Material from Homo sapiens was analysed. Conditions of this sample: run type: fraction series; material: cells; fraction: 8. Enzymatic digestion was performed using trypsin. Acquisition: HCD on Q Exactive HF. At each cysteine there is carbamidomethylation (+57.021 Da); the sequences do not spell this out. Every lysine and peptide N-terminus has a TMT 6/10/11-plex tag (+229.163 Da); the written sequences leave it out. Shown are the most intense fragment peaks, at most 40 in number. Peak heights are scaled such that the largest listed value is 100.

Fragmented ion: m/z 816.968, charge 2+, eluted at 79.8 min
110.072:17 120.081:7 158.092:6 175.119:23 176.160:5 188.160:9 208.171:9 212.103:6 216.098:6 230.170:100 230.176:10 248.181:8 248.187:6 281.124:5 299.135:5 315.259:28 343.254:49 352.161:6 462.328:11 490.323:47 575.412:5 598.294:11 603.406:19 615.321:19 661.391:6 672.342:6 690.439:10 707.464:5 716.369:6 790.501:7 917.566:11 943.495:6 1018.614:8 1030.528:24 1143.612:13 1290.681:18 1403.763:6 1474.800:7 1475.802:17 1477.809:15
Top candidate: LFISQVTPGGSAAR
Match probability: 0.99
Other possibilities: -
Share of listed intensity explained: 75%; Backbone bonds with an ion: 7 of 13; Protein match: Na(+)/H(+) exchange regulatory cofactor NHE-RF4 (NHERF4, Q86UT5); Position in protein: 491-504; Protein's organism: Homo sapiens; Precursor neutral mass: 1631.921 Da; Stretches of unproven order: Q5-V6, P8-A13
Peak labels:
imm F 120.081
y1-NH3+ 158.092
y1+ 175.119
int(PGG) 212.103
int(SQ) 216.098
tag ion 230.170
int(PGGS) 299.135
a1+ 315.259
b1+ 343.254
a2+ 462.328
b2+ 490.323
a3+ 575.412
y7-NH3+ 598.294
b3+ 603.406
y7+ 615.321
b4+ 690.439
y8+ 716.369
b6+ 917.566
y10+ 943.495
b7+ 1018.614
y11+ 1030.528
y12+ 1143.612
y13+ 1290.681